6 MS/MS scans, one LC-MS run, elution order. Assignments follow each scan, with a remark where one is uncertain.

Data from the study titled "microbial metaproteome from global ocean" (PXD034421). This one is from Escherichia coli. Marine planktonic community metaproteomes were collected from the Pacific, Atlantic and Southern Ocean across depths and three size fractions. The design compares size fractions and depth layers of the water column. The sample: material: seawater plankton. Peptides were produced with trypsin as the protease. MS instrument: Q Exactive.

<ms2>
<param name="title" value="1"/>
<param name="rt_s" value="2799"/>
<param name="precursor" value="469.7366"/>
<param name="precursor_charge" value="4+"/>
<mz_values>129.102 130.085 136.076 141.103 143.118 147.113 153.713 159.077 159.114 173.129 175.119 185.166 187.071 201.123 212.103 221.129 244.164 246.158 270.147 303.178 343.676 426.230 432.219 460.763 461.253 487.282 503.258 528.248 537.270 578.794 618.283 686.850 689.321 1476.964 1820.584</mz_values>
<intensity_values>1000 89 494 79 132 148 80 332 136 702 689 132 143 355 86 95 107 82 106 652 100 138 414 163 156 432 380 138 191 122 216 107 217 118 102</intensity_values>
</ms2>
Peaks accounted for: y1+ = 175.119, y2+ = 303.178, y3+ = 432.219, y4+ = 503.258, b9-NH3++ = 528.248, y5+ = 618.283, y6+ = 689.321
Call: KQC[Carbamidomethyl]KNVQDAIADAEQR via the M+2 peak
Match confidence: highly likely, 90%

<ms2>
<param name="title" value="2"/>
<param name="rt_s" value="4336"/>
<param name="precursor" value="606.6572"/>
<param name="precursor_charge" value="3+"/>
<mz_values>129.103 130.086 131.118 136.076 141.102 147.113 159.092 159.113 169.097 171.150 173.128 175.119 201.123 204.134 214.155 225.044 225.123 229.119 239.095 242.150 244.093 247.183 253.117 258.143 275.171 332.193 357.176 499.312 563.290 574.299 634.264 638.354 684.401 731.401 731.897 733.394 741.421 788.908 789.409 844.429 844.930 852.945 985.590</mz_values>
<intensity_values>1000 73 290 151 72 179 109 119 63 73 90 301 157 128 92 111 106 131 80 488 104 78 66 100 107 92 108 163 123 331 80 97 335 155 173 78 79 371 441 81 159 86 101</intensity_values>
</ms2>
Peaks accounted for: y1-H2O+ = 129.103, y1-NH3+ = 130.086, immonium Y = 136.076, y1+ = 147.113, immonium W = 159.092, a2+ = 214.155, b2-NH3+ = 225.123, b2+ = 242.150, y2-NH3+ = 258.143, y2+ = 275.171, b3+ = 357.176, y9++ = 499.312, y11++ = 638.354, y7+ = 684.401, y12++ = 731.401, y12++ iso1 = 731.897, y13++ = 788.908, y13++ iso1 = 789.409, y14-NH3++ = 844.429, y14-NH3++ iso1 = 844.930, y14++ = 852.945
Call: IQDWYDK[Carbamidomethyl]KGPAAIQK
Match confidence: less likely, 20%
Also possible: IQDWYDKK[Carbamidomethyl]GPAAIQK (less likely, 20%)
Same sequence; the site is what is uncertain.

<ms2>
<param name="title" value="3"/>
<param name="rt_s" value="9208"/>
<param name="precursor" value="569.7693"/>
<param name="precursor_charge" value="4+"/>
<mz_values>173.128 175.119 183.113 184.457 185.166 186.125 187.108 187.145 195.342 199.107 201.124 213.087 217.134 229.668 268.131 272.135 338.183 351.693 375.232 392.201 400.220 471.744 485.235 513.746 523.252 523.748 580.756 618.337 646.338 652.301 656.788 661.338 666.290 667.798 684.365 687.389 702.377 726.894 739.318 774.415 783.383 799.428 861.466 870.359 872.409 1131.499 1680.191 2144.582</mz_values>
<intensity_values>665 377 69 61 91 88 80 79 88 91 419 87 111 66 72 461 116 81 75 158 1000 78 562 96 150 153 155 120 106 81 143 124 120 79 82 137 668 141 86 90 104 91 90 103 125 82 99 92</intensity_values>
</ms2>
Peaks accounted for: y1+ = 175.119, y6++ = 351.693, y3+ = 375.232, b6++ = 392.201, y7++ = 400.220, b8++ = 523.252, b9++ = 580.756, a5+ = 618.337, b5+ = 646.338, b11-NH3++ = 666.290, y6-H2O+ = 684.365, y6+ = 702.377, b12++ = 739.318, b6+ = 783.383, y7+ = 799.428
Call: NR[Methyl]DFVHFDDTSEPPTETVR
Match confidence: less likely, 25%
Also possible: NRD[Methyl]FVHFDDTSEPPTETVR (less likely, 10%)
Same sequence; the site is what is uncertain.

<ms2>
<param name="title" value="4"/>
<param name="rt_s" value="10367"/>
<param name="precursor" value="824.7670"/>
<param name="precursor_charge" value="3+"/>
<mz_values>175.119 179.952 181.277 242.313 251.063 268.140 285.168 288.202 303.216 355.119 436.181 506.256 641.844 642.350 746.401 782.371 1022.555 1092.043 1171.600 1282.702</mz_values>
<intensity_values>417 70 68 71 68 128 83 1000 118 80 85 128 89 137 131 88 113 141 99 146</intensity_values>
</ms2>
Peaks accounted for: y1+ = 175.119, b2-NH3+ = 268.140, b2+ = 285.168, y2+ = 288.202, y6+ = 746.401
Call: QRPAEIKDYSPYFKTIEDLR via the M+3 peak
Match confidence: about even, 60%

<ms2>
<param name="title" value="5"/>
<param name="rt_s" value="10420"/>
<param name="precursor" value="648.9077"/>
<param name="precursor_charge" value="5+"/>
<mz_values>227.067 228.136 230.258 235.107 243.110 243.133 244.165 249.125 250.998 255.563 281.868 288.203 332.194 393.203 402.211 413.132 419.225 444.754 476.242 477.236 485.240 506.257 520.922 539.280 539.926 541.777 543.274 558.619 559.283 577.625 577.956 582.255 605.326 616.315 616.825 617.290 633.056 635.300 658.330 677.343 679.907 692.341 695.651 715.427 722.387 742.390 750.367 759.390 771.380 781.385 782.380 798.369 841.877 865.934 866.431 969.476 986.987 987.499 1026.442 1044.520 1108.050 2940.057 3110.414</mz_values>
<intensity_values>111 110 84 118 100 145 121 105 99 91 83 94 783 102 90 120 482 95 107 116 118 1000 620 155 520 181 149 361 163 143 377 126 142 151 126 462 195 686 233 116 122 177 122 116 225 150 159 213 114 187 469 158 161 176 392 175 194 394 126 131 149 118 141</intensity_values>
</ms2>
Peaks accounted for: int. NL = 228.136, int. GGQ = 243.110, int. LE = 243.133, y4+ = 332.194, b6-H2O++ = 393.203, b6++ = 402.211, y5+ = 419.225, y6+ = 506.257, b12+++ = 539.926, b13+++ = 577.625, y7-H2O+ = 617.290, y7+ = 635.300, b15+++ = 658.330, b16+++ = 677.343, y8+ = 782.380, b13++ = 865.934, b15++ = 986.987, y10+ = 1026.442, b18++ = 1108.050
Call: M[Oxidation]RLEKEIETYH[Carbamidomethyl]NLLEGGQEDFESSGAGK
Match confidence: less likely, 10%
Also possible: M[Oxidation]RLEK[Carbamidomethyl]EIETYHNLLEGGQEDFESSGAGK (less likely, 10%); M[Oxidation]RLEKEIE[Carbamidomethyl]TYHNLLEGGQEDFESSGAGK (less likely, 10%)
Same sequence; the site is what is uncertain.

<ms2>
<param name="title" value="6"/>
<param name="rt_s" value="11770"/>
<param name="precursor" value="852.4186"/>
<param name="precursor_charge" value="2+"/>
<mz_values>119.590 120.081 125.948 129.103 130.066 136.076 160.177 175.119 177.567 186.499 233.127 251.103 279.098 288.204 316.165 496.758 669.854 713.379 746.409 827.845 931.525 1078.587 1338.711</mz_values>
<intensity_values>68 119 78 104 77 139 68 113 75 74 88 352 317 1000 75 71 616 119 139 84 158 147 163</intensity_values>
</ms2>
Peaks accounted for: immonium F = 120.081, immonium Y = 136.076, y1+ = 175.119, a2+ = 251.103, b2+ = 279.098, y2+ = 288.204, y10++ = 669.854, y11++ = 713.379, y6+ = 746.409, y7+ = 931.525, y8+ = 1078.587, y10+ = 1338.711
Call: DYSPYFK[Carbamidomethyl]TIEDLR
Match confidence: more likely than not, 75%